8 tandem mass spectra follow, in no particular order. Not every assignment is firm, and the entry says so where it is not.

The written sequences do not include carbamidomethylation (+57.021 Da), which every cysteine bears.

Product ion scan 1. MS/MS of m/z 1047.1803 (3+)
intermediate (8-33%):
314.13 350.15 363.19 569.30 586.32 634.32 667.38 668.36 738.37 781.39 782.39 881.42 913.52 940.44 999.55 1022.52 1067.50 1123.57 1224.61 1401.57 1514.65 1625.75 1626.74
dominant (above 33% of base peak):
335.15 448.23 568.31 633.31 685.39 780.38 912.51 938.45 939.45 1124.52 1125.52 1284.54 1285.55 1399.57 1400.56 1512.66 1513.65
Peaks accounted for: -
ID: unknown

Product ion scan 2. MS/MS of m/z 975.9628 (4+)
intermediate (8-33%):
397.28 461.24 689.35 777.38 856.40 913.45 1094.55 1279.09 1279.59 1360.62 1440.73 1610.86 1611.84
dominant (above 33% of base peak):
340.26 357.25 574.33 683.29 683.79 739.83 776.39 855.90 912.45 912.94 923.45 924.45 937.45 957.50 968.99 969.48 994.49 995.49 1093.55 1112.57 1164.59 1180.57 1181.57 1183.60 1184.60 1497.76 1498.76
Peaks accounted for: -
ID: no reliable match

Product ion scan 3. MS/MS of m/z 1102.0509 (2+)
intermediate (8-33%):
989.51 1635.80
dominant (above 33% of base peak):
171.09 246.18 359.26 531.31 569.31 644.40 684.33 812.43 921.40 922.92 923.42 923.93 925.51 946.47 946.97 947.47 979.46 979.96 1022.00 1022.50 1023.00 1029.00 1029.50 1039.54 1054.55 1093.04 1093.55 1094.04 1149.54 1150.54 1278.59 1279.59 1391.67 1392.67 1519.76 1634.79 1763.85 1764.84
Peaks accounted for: -
ID: unidentified

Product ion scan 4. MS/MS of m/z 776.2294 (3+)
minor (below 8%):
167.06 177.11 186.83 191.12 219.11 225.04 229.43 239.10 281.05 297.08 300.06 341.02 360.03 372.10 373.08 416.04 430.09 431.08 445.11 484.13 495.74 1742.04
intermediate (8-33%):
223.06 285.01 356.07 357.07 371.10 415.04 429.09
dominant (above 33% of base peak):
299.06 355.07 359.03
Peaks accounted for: -
ID: no reliable match

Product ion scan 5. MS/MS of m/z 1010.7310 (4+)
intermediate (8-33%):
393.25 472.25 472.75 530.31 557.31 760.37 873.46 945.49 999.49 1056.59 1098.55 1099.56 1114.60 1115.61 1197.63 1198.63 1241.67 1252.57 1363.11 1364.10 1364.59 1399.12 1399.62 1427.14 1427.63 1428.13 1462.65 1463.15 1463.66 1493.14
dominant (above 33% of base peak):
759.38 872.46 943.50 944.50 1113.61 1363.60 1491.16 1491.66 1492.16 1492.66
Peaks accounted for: -
ID: no reliable match

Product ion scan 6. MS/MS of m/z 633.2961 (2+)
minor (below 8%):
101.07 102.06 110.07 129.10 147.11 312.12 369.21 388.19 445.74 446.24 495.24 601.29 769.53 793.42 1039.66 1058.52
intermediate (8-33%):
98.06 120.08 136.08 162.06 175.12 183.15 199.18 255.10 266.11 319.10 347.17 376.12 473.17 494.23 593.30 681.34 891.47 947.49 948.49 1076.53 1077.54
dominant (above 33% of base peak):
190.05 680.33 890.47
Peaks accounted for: 175.12 -> y1 | 199.18 -> b2-NH3 | 312.12 -> b3-NH3 | 319.10 -> y3 | 376.12 -> y4 | 473.17 -> y5 | 593.30 -> b5 | 680.33 -> b6 | 681.34 -> b6 iso1 | 793.42 -> b7 | 890.47 -> b8 | 891.47 -> b8 iso1 | 947.49 -> b9 | 948.49 -> b9 iso1
ID: SQIS(ph)PSLPGSGR
ID confidence: fair, 65%
Alternative assignments: SQISPS(ph)LPGSGR, speculative, 15%; S(ph)QISPSLPGSGR, speculative, 5%
The fragments leave the site open.

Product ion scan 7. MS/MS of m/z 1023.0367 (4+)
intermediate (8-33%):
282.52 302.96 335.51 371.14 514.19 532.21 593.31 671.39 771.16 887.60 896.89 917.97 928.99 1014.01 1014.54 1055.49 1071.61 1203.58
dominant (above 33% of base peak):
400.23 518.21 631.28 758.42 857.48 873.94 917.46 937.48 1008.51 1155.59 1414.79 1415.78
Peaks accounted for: -
ID: unassigned

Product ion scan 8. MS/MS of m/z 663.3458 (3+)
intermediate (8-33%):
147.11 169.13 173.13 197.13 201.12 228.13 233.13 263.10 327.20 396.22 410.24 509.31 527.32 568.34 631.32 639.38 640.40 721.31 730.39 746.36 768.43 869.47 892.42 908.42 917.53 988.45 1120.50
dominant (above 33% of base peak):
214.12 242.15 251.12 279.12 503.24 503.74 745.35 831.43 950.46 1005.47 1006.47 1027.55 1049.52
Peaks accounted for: -
ID: no reliable match

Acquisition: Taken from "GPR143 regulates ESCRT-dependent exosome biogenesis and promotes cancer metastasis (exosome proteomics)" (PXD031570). The sample under study is from Homo sapiens. The study asks how the receptor GPR143 affects ESCRT-dependent exosome biogenesis and the protein cargo of exosomes in cancer cells. Exosomes purified from MCF7 breast cancer cells expressing a control shRNA or a GPR143 shRNA were compared by proteomics. Each exosome sample appears to have been run as six gel slices, in three replicates per group. Acquired on Q Exactive. Fragments were measured at unit resolution, so match them within 0.5 m/z.